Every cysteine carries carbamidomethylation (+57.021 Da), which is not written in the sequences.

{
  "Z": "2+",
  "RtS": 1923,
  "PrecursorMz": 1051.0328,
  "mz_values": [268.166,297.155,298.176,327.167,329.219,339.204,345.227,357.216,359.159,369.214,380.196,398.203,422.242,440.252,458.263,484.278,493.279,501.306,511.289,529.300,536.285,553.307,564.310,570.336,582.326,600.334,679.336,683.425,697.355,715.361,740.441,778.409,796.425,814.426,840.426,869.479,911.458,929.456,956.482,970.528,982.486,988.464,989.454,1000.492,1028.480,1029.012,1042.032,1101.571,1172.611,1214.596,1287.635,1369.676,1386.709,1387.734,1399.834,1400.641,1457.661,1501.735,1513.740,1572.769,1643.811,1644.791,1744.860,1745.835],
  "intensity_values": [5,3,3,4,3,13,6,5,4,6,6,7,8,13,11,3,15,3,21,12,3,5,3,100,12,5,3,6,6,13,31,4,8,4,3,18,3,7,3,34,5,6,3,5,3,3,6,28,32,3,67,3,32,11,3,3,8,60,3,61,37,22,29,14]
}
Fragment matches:
345.227 y(3)
570.336 y(5)
683.425 y(6)
740.441 y(7)
869.479 y(8)
970.528 y(9)
1101.571 y(10)
1172.611 y(11)
1287.635 y(12)
1386.709 y(13)
1501.735 y(14)
1572.769 y(15)
1643.811 y(16)
1744.860 y(17)
357.216 b(4)
458.263 b(5)
529.300 b(6)
600.334 b(7)
715.361 b(8)
814.426 b(9)
929.456 b(10)
1000.492 b(11)
553.307 y(5)-NH3
1369.676 y(13)-NH3
339.204 b(4)-H2O
440.252 b(5)-H2O
511.289 b(6)-H2O
582.326 b(7)-H2O
697.355 b(8)-H2O
796.425 b(9)-H2O
911.458 b(10)-H2O
982.486 b(11)-H2O
1400.641 b(15)-H2O
1513.740 b(16)-H2O
329.219 a(4)
501.306 a(6)
1042.032 prec-H2O^2
268.166 int. GLP
359.159 int. TAAD
Plausible peptides: {"AATLTAADVDAMTEGLPQGLR": "99%"}
Modifications: none
Formula: C88H149N25O32S
Theoretical neutral mass: 2100.0521 Da
Precursor mass error: -0.5 ppm
Bond coverage: 14 of 20
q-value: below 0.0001
Protein match: non-specific serine/threonine protein kinase (MXAN_2177, Q1DAC3)
Precursor neutral mass: 2100.051 Da
Order taken from the database: A1-L4, P17-Q18, G19-R21

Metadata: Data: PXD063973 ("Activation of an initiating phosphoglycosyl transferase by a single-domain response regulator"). Sampled organism(s): Myxococcus xanthus DK 1622. The enzyme used for digestion was trypsin. Precursors were fragmented using HCD; instrument: Orbitrap Exploris 480.